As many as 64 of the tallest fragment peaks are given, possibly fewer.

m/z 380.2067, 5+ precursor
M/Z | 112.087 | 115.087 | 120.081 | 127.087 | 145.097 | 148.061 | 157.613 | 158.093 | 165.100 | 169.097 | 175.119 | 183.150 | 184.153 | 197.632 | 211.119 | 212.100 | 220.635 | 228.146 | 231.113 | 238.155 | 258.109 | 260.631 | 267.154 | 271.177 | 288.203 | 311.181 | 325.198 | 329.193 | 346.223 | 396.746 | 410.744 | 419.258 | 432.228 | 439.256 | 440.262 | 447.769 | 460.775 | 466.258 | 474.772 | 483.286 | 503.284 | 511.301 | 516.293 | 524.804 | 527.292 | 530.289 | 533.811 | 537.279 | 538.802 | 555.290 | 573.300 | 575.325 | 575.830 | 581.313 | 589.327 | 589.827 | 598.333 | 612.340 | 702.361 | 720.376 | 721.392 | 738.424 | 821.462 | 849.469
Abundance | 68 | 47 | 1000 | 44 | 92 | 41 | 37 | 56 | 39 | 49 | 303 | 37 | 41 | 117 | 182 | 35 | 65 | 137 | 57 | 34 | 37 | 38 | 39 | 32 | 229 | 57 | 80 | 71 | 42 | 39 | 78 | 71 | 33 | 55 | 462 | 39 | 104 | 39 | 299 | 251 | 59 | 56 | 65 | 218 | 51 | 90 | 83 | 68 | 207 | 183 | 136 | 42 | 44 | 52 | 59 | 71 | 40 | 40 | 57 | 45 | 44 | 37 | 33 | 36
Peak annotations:
175.119: y1+ +R
288.203: y2+ +I
573.300: y5+ +N[Ammonia-loss]ST
720.376: y6+ +F
329.193: b3+ +TAR
165.100: b3++
396.746: b7++
589.327: b10++ +EQQ
537.279: b14+++
158.093: y1-NH3+
271.177: y2-NH3+
555.290: y5-H2O+
702.361: y6-H2O+
311.181: b3-H2O+
516.293: b9-H2O++
145.097: a2+
325.198: int(ARP)
527.292: int(LREQ)
112.087: imm R-NH3
120.081: imm F
589.827: b10++ iso1
Shortlist:
1. TARPPLREQQFN[Ammonia-loss]STIR - 0.35
2. anything else - 0.65

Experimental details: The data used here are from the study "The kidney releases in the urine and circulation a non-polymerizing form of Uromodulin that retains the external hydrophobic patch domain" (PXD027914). The biological material was derived from Homo sapiens. Recorded for this sample: material: urine; method: Orbitrap Exploris 480, FAIMS 3 compensation voltages, 180 min gradient. Enzyme: trypsin. Peptides were fragmented with HCD.